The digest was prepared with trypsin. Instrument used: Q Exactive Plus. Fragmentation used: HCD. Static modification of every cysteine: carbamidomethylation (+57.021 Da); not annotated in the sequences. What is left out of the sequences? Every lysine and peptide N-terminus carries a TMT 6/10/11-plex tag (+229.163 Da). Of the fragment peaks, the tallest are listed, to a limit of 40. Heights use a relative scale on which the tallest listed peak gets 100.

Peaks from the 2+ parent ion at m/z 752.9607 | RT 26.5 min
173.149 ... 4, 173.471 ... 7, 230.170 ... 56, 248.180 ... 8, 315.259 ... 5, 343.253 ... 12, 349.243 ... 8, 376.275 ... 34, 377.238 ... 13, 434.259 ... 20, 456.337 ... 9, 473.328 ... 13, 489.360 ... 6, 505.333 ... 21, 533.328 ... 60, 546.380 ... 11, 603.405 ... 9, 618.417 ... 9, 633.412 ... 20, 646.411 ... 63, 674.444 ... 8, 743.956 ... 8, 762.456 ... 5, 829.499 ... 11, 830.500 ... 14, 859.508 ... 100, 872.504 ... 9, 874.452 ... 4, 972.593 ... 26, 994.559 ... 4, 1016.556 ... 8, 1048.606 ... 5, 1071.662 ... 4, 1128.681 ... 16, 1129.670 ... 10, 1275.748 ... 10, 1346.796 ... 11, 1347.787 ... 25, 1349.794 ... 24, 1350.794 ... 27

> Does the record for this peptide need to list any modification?
No modification to report.

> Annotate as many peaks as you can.
y1+ +K 376.275, y2+ +I 489.360, y3+ +G 546.380, y4+ +S 633.412, y5+ +E 762.456, y6+ +P 859.508, y7+ +L 972.593, y8+ +V 1071.662, y9+ +G 1128.681, b1+ +F 377.238, b2+ +G 434.259, b3+ +V 533.328, b4+ +L 646.411, b6+ +PE 872.504, b8+ +SG 1016.556, a1+ 349.243, a3+ 505.333, a4+ 618.417, precursor-H2O++ 743.956, whole tag 230.170

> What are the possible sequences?
FGVLPESGIK (secure)

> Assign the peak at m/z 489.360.
Peak m/z 489.360 -> y2+: the last 2 residues (IK), charge 1+.

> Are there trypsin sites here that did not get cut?
Count: 0.

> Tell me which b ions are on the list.
b1, b2, b3, b4, b6 and b8.

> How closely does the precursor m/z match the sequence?
+0.1 ppm, based on a calculated m/z of 752.9606.